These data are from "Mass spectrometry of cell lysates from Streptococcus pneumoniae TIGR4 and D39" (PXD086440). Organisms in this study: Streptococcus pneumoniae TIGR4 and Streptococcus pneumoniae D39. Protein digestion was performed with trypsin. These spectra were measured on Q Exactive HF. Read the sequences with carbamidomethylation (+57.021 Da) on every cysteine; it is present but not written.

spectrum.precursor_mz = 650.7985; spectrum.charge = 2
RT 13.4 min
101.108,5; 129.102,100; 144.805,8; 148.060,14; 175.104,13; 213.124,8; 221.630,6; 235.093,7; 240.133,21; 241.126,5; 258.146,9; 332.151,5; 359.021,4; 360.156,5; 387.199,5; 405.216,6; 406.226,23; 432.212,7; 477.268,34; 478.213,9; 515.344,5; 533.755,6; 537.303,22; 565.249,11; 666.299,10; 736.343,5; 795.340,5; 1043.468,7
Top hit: KEFTETSKDSE, 0.99
Modified residues: none
Formula: C54H85N13O24
Theoretical neutral mass: 1299.5830 Da
Error: -0.5 ppm
Intensity explained: 35%
Cleavages seen: 8 of 10
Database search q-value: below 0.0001
Source protein: Polyribonucleotide nucleotidyltransferase (pnp, Q97S28)
Location: 727-737
Species: Streptococcus pneumoniae
Measured neutral mass: 1299.582 Da
Identified fragments:
m/z 101.108: a1
m/z 148.060: y1
m/z 235.093: y2
m/z 240.133: b2-H2O
m/z 258.146: b2
m/z 387.199: b3-H2O
m/z 405.216: b3
m/z 432.212: internal TSKD
m/z 478.213: y4
m/z 533.755: b9(2+)
m/z 565.249: y5
m/z 666.299: y6
m/z 736.343: b6
m/z 795.340: y7
m/z 1043.468: y9